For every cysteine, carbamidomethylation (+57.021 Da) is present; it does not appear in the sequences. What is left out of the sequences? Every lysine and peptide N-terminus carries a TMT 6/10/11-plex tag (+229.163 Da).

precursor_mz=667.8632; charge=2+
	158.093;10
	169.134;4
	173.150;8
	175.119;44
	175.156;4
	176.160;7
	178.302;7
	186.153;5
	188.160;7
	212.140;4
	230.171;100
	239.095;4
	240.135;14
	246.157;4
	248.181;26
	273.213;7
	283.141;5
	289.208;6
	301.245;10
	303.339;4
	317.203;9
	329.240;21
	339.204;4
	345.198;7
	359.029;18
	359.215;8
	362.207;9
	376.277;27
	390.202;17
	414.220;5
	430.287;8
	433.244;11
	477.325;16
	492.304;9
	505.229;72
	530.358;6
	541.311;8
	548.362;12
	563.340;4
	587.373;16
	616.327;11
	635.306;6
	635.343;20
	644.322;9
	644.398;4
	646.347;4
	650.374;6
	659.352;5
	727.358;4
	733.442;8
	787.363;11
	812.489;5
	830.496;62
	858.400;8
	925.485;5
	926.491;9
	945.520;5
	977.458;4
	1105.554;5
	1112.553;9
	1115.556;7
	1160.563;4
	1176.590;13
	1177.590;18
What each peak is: 376.277 is y1, 477.325 is y2, 548.362 is y3, 733.442 is y5, 830.496 is y6, 945.520 is y7, 390.202 is b1, 505.229 is b2, 787.363 is b5, 858.400 is b6, 812.489 is y6-H2O, 362.207 is a1, 659.352 is precursor-NH3²⁺, 283.141 is internal PGQ, 230.171 is whole tag
Top hit: CDPGQATK
Estimated probability: 99%
Alternatives: none
Mods: only the fixed ones; Chemical formula: C50[13C]8H97N13[15N]2O18S; Calculated mass: 1333.7066 Da; Share of listed intensity explained: 45%; Bonds covered: 6 of 7; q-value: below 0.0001; Source protein: Gamma-aminobutyric acid type B receptor subunit 1 (Gabbr1, Q9WV18); Protein positions: 219-226; Taxon: Mus musculus; Measured neutral mass: 1333.712 Da; Residues whose order the peaks leave open: G4-Q5

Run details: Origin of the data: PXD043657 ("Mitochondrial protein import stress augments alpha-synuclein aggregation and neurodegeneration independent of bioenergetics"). Derived from Mus musculus. Protease for the digest: trypsin. The instrument in this experiment was Orbitrap Fusion Lumos.